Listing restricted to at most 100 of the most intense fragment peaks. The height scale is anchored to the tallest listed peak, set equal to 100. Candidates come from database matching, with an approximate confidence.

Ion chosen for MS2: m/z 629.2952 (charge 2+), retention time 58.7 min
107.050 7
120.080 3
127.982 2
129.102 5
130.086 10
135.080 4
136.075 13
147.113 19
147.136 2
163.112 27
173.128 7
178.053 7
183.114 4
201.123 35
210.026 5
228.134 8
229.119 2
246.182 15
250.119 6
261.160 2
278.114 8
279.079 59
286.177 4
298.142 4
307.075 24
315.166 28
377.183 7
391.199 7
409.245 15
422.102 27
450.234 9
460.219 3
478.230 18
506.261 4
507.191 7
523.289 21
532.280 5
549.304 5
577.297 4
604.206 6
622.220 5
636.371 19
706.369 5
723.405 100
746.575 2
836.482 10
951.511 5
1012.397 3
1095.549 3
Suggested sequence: C[+39.9949]YDISLNYVK
Chance of being right: 0.75
Runners-up: -
Fragment matches:
mz,ion
129.102,y1-H2O
130.086,y1-NH3
136.075,Y immonium
147.113,y1
173.128,IS-CO internal
183.114,IS-H2O internal
201.123,IS internal
228.134,LN internal
229.119,DI internal
246.182,y2
250.119,NY-CO internal
278.114,NY internal
279.079,a2
307.075,b2
315.166,SLN internal
377.183,NYV internal
391.199,LNY internal
409.245,y3
422.102,b3
478.230,SLNY internal
506.261,y4-NH3
523.289,y4
604.206,b5-H2O
622.220,b5
636.371,y5
723.405,y6
836.482,y7
951.511,y8

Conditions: The peptides come from proteins digested with trypsin. Fragmentation by HCD; spectra measured on Q Exactive.